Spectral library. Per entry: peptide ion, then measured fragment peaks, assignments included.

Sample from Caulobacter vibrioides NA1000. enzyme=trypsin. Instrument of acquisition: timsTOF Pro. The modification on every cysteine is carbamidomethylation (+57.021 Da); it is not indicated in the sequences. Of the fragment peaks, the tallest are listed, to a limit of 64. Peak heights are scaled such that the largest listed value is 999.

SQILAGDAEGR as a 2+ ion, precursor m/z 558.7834
• 216.097 99 [b2]
• 244.128 119
• 255.108 100
• 266.144 62
• 277.157 70
• 301.182 70 [a3]
• 329.178 404 [b3]
• 329.189 105
• 361.180 44 [y3]
• 398.199 62
• 401.178 65
• 425.240 73 [b4-NH3]
• 427.679 87
• 431.750 61
• 432.216 198 [y4]
• 433.228 61
• 442.253 88
• 450.741 59
• 465.211 67
• 468.292 125
• 469.257 65
• 471.173 55
• 472.173 102
• 482.730 82
• 485.315 46
• 489.233 97
• 491.232 116
• 496.292 166
• 516.265 90
• 528.308 55
• 538.714 67
• 539.397 139
• 550.282 105 [p-NH3++]
• 551.208 116
• 587.234 114 [y6-NH3]
• 587.280 47
• 604.269 710 [y6]
• 620.347 88
• 623.194 67
• 642.313 88
• 658.303 50
• 669.335 44
• 674.375 56
• 675.305 786 [y7]
• 676.317 407
• 676.363 70
• 678.312 62
• 687.229 47
• 732.381 52
• 734.371 67
• 752.357 78
• 788.349 44
• 788.390 999 [y8]
• 792.454 75
• 900.480 44
• 901.246 49
• 901.459 729 [y9]
• 901.492 355
• 904.495 78
• 942.412 50
• 973.533 50
• 984.492 94
• 1012.508 70 [y10-NH3]
• 1015.528 67
Assignment confidence: 99%

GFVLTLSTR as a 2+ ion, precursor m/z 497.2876
• 213.158 24 [int. VL]
• 238.982 31
• 259.140 39 [y2-NH3]
• 273.154 22
• 276.164 34 [y2]
• 283.637 28
• 284.160 18
• 285.162 21
• 304.162 58 [b3]
• 328.158 26
• 346.158 32
• 346.172 32 [y3-NH3]
• 361.165 23
• 363.197 71 [y3]
• 373.220 22
• 373.811 17
• 374.804 22
• 374.816 52
• 381.204 14
• 383.185 28
• 388.205 22
• 388.252 24
• 389.262 41
• 392.754 17
• 394.828 22
• 403.767 23
• 409.278 39
• 434.260 26
• 438.806 14
• 455.291 13
• 458.270 23 [y4-H2O]
• 476.282 141 [y4]
• 489.787 22
• 490.295 17
• 500.279 23 [b5-H2O]
• 501.289 13
• 507.291 14
• 559.320 17 [y5-H2O]
• 560.286 23
• 560.324 18
• 561.306 19
• 568.344 24
• 577.328 884 [y5]
• 578.357 18
• 579.295 25
• 587.322 17
• 637.394 15
• 646.389 77
• 648.387 15
• 655.393 18
• 670.368 13
• 672.407 20 [y6-H2O]
• 673.413 20
• 690.410 999 [y6]
• 700.409 19 [b7-H2O]
• 754.460 16
• 766.377 17
• 769.483 14
• 771.461 17
• 771.467 94 [y7-H2O]
• 774.473 16
• 789.482 358 [y7]
• 789.524 14
• 870.489 19
Assignment confidence: 99%

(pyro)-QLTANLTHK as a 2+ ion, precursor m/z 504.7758
• 280.160 14
• 284.171 95 [y2]
• 287.133 17 [int. TAN]
• 298.172 34 [a3]
• 308.159 88 [b3-H2O]
• 316.173 14
• 325.183 16
• 326.168 201 [b3]
• 342.684 14
• 343.191 13
• 351.196 67
• 367.195 17
• 367.206 26 [y3-H2O]
• 379.197 80 [b4-H2O]
• 385.217 167 [y3]
• 397.206 58 [b4]
• 399.210 22
• 416.211 14
• 420.235 19
• 422.199 20
• 429.246 15
• 448.211 15
• 466.223 39
• 466.235 35
• 473.755 26
• 480.291 43 [y4-H2O]
• 483.250 14
• 484.249 28
• 493.236 29 [b5-H2O]
• 495.767 168 [p-H2O++]
• 498.301 267 [y4]
• 499.289 13
• 508.284 41
• 511.251 109 [b5]
• 555.290 17
• 577.313 51
• 594.333 26 [y5-H2O]
• 595.319 205 [y5-NH3]
• 596.303 23
• 612.345 433 [y5]
• 624.333 90 [b6]
• 643.331 18
• 647.351 19
• 656.331 16
• 661.353 21
• 665.381 21
• 666.355 105 [y6-NH3]
• 666.376 17
• 680.363 16
• 683.383 385 [y6]
• 707.356 33
• 725.386 15 [b7]
• 732.378 19
• 766.421 16 [y7-H2O]
• 767.407 50 [y7-NH3]
• 767.409 20
• 780.405 17
• 784.430 393 [y7]
• 845.438 19
• 863.450 40
• 879.448 24
• 973.509 44
• 990.531 164
• 1008.545 999 [p]
Assignment confidence: 99%